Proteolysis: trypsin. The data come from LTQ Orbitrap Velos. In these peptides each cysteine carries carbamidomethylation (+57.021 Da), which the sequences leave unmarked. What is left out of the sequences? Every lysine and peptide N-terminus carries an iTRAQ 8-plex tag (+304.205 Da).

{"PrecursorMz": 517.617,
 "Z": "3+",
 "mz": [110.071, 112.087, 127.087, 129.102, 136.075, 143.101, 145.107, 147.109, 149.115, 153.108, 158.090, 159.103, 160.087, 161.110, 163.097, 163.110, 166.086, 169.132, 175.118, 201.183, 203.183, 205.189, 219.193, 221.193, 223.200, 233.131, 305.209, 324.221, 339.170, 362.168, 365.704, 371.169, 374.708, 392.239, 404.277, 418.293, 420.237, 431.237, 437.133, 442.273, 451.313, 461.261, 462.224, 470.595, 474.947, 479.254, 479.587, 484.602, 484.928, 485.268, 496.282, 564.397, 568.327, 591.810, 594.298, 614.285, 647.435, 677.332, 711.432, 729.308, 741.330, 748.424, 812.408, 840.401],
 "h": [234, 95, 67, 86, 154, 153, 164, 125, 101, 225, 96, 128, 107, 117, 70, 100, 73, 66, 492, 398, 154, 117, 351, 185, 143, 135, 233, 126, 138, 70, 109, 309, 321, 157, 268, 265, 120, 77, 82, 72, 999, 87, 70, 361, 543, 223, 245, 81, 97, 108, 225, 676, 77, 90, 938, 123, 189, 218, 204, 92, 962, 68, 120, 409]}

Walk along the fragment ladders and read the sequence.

A neutral mass of 1549.829 Da follows from the precursor at m/z 517.617 with charge 3+.

y ladder from the C-terminus, baseline water + proton = 19.018:
y1 451.313: +432.295 = K(+304.21)
y2 564.397: +113.084 = L/I
y3 711.432: +147.035 = M(+15.99)
Step from the last y ion to MH+: 839.40 = a gap of unknown composition

From the N-terminus, the b series, with one proton (1.007) as its origin:
b1 392.239: +391.232 = S with the terminal +304.21
b3 594.298: +202.059 = tentatively A + M, or D + S, order unknown
b4 741.330: +147.032 = M(+15.99)
b5 840.401: +99.071 = V
From the last b ion to the whole peptide (MH+, less water): 692.42 = a gap of unknown composition

Result: S[gap 202.059]M(+15.99)VM(+15.99)LK, incomplete where a mass is shown. I and L are not distinguished.

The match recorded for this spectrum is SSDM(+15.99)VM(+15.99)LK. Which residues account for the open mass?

Gap 202.059 -> SD (202.059)
Calculated mass 1549.831 Da; observed 1549.829 Da.

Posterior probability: 99%
Interpreted peaks: 305.209 = tag ion | 392.239 = b(1) | 451.313 = y(1) | 461.261 = b(2)-H2O | 496.282 = parent-CH4SO 3+ | 564.397 = y(2) | 594.298 = b(3) | 647.435 = y(3)-CH4SO | 677.332 = b(4)-CH4SO | 711.432 = y(3) | 741.330 = b(4) | 812.408 = a(5) | 840.401 = b(5)